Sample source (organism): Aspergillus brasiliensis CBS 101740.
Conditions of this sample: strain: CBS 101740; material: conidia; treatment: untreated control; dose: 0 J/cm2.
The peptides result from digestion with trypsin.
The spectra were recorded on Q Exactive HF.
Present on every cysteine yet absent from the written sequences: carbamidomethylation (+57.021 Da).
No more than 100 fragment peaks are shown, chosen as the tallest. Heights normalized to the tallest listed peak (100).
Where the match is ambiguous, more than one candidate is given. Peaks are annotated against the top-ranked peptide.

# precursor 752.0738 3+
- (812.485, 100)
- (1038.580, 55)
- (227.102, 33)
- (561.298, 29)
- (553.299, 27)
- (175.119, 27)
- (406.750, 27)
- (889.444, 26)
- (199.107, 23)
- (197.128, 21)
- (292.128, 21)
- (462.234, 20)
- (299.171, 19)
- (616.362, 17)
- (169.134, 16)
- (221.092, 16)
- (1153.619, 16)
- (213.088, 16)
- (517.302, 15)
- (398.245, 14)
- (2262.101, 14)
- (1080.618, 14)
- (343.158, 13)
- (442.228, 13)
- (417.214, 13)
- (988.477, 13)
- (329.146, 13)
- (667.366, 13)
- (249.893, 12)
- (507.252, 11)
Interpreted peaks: y4 517.302; y5 616.362; y7 812.485; y7²⁺ 406.750; y9 1038.580; y10 1153.619; b2 221.092; b3 292.128; b5 462.234; b6 561.298; b9 889.444; int PV-CO 169.134; int PV 197.128; int PE-CO 199.107; int DP 213.088; int PE 227.102; int GAAV 299.171; int VND 329.146; int NDL 343.158; int VNDL 442.228; int PVVQE 553.299
Candidate: YGAAVVVNDLVDPEPVVQEIK - 99%
Modified residues: none
Precursor error: +4.6 ppm
Protein: Peroxisomal hydratase-dehydrogenase-epimerase (ASPBRDRAFT_36029, A0A1L9UYQ0)
Residues: 336-356
Order not fixed by the main ion series: Y1-G2, A4-V5, V7-D9, L10-V11, P13-E14, P15-V16, Q18-K21